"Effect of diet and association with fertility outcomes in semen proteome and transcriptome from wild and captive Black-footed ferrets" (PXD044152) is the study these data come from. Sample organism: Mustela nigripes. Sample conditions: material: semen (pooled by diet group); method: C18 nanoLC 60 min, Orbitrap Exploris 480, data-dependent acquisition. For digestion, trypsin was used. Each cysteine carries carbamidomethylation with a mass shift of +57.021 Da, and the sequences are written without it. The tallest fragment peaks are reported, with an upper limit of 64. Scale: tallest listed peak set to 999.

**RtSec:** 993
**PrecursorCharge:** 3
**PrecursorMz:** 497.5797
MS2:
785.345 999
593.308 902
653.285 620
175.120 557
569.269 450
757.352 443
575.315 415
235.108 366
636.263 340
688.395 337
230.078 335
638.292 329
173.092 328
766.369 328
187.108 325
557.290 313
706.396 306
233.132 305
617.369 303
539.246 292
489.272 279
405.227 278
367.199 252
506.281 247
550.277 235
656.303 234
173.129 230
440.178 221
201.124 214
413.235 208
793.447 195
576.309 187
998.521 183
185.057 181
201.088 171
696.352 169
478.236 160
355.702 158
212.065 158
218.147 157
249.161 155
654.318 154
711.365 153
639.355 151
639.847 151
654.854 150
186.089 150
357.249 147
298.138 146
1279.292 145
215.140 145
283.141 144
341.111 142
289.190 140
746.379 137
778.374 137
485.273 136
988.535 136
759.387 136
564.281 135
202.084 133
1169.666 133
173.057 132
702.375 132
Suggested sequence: ARPEDSELSTVMR (99%)
Modifications: none
Formula: C60H103N19O23S
Calculated mass: 1489.7195 Da
Error: -1.5 ppm
Explained intensity: 29%
Bond coverage: 7 of 12
From protein: Dynein axonemal heavy chain 8 (DNAH8, M3YR02)
Position in protein: 2278-2290
Neutral mass: 1489.717 Da
Residues the ladder does not order: A1-D5, V11-M12
Annotation: 175.120: y1 | 405.227: y3 | 506.281: y4 | 593.308: y5 | 706.396: y6 | 569.269: b5 | 656.303: b6 | 785.345: b7 | 638.292: b6-H2O | 757.352: a7